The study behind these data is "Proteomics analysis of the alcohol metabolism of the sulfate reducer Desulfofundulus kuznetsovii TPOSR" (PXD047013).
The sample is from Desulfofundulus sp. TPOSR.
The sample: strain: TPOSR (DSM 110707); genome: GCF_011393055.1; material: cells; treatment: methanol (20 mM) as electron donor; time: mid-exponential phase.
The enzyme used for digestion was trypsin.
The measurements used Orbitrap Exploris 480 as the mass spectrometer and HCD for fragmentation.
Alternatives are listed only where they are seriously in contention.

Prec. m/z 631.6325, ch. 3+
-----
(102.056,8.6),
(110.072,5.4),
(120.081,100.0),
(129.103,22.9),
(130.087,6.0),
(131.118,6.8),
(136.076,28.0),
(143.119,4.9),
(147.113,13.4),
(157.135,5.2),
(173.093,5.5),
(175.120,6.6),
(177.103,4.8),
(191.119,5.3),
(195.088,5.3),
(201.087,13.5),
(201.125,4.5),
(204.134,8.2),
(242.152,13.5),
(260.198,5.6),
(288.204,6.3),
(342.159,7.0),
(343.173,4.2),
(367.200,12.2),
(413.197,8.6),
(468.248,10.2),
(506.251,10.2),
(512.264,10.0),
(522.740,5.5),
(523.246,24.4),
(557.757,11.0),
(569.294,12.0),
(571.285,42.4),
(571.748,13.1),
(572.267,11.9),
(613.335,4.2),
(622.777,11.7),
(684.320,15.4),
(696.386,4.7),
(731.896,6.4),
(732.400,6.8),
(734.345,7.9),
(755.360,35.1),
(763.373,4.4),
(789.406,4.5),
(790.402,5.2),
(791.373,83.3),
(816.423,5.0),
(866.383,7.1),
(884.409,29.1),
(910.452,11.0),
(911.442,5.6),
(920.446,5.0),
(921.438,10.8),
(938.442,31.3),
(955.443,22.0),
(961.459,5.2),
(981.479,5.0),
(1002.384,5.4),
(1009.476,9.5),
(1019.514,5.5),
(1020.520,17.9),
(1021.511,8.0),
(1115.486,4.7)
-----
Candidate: RADIDYGFAEADTTYGK
Probability: 99%
Runners-up: none close
PTMs: none | Chemical formula: C83H121N21O30 | Monoisotopic mass: 1891.8588 Da | Error: +8.9 ppm | Cleavages seen: 13 of 16 | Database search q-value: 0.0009 | Precursor neutral mass: 1891.876 Da | Residues whose order the peaks leave open: R1-D3, I4-D5
Ions assigned:
102.056,Imm-E
120.081,Imm-F
129.103,y1-H2O
130.087,y1-NH3
136.076,Imm-Y
147.113,y1
173.093,int(AE-CO)
201.087,int(AE)
204.134,y2
343.173,b3
367.200,y3
468.248,y4
569.294,y5
571.285,b5
571.748,y11-NH3²⁺
684.320,y6
734.345,b6
755.360,y7
763.373,a7
791.373,b7
866.383,y8-H2O
884.409,y8
938.442,b8
955.443,y9
981.479,a9
1009.476,b9